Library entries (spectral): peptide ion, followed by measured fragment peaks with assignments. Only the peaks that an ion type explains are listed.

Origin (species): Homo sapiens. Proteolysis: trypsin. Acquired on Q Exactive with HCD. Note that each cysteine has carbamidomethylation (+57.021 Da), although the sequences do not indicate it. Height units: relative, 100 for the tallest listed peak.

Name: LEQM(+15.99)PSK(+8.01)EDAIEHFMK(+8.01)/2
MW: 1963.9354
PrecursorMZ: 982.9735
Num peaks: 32
101.071 43 Q immonium
102.055 10 E immonium
110.071 100 H immonium
120.081 18 F immonium
137.116 31 y1-H2O
155.127 20 y1
185.127 10 internal-AI
215.138 27 a2
243.133 34 b2
258.108 11 internal-EQ
267.110 14 internal-EH
276.100 15 internal-QM(+15.99)
285.134 19 internal-HF
286.167 18 y2
321.201 15 internal-PSK(+8.01)
371.192 67 b3
433.234 36 y3
518.224 19 b4
570.293 29 y4
699.335 19 y5
724.357 11 y12^2+
766.859 17 b13^2+
812.411 11 y6
821.397 16 b7-NH3
853.388 12 y14-NH3^2+
883.459 15 y7
950.975 72 p-CH4SO^2+
974.460 13 p-NH3^2+
998.470 12 y8
1127.532 15 y9
1395.635 12 b12
1447.718 48 y12
Certainty: 0.99

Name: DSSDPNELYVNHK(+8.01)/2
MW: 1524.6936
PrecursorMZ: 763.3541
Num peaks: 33
110.071 100 H immonium
136.075 12 Y immonium
137.116 33 y1-H2O
155.127 44 y1
175.071 90 a2
184.108 13 internal-PN-CO
185.055 29 b2-H2O
185.092 15 internal-DP-CO
203.066 96 b2
212.103 54 internal-PN
213.086 27 internal-DP
244.091 17 internal-NE
252.109 20 internal-NH
272.087 45 b3-H2O
274.175 16 y2-H2O
292.185 36 y2
300.118 13 internal-SDP
341.144 54 internal-PNE
387.113 20 b4-H2O
389.202 13 y3-NH3
405.124 12 b4
406.229 56 y3
454.229 18 internal-PNEL
505.298 31 y4
552.781 17 y9-NH3^2+
561.294 67 y9^2+
651.337 13 y5-NH3
668.359 65 y5
781.442 39 y6
910.487 26 y7
1024.532 22 y8
1104.556 20 y9-NH3
1121.578 65 y9
Certainty: 0.99